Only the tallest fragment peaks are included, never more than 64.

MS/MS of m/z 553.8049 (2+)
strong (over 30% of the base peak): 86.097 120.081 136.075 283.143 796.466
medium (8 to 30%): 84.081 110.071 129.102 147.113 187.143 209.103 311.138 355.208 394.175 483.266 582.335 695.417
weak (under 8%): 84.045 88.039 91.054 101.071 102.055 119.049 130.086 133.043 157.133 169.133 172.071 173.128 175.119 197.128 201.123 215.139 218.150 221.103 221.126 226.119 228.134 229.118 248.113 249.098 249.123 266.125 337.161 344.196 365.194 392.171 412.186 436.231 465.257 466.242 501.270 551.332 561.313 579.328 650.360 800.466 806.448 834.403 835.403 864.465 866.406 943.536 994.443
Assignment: YFTLVQHAK
Certainty: very strong, 99%
Other possibilities: -
Theoretical neutral mass: 1105.5920 Da
Matched intensity: 83%
Protein: BPHL (MEDL_25246, A0A8S3RQD6)
Precursor neutral mass: 1105.595 Da
Stretches of unproven order: none
Fragment annotation:
* 84.05 = imm Q-NH3
* 84.08 = imm K-NH3
* 86.10 = imm L/I
* 101.07 = imm Q
* 110.07 = imm H
* 120.08 = imm F
* 129.10 = y1-H2O+
* 130.09 = y1-NH3+
* 136.08 = imm Y
* 147.11 = y1+
* 187.14 = internal TL-CO
* 197.13 = internal TL-H2O
* 201.12 = y2-NH3+
* 209.10 = internal HA
* 215.14 = internal TL
* 218.15 = y2+
* 221.13 = internal FT-CO
* 228.13 = internal VQ
* 249.12 = internal FT
* 266.13 = internal QH
* 283.14 = a2+
* 311.14 = b2+
* 337.16 = internal QHA
* 355.21 = y3+
* 365.19 = internal VQH
* 394.18 = b3-H2O+
* 412.19 = b3+
* 436.23 = internal VQHA
* 465.26 = y4-H2O+
* 466.24 = y4-NH3+
* 483.27 = y4+
* 582.34 = y5+
* 695.42 = y6+
* 796.47 = y7+
* 943.54 = y8+

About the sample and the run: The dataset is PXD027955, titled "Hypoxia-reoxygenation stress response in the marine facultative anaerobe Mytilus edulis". Sample species: Mytilus edulis. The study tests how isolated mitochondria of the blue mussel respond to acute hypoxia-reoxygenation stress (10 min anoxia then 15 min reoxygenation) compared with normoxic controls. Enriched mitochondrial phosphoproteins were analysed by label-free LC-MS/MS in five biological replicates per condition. Proteins were cut into peptides with trypsin. The instrument used was Q Exactive.